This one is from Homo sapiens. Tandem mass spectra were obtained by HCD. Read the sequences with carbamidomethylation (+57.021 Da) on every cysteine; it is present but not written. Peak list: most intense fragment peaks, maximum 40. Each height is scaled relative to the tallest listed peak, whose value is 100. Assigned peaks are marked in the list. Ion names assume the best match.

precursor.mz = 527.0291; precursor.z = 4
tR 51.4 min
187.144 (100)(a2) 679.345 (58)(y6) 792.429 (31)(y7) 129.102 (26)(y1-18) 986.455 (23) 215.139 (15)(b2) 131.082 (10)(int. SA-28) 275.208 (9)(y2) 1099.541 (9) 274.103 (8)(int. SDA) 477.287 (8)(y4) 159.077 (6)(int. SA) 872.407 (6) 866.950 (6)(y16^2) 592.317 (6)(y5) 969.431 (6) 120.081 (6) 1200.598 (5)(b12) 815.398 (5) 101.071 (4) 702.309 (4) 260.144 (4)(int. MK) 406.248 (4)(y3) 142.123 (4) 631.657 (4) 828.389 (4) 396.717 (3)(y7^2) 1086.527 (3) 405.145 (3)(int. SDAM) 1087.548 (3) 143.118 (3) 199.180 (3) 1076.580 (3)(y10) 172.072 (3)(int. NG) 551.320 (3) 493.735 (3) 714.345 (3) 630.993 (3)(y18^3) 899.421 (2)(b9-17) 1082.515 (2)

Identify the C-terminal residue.
Lysine, i.e. K.

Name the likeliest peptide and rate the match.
{"TISANGDKEIGNIISDAMKK": "near certain, 99%"}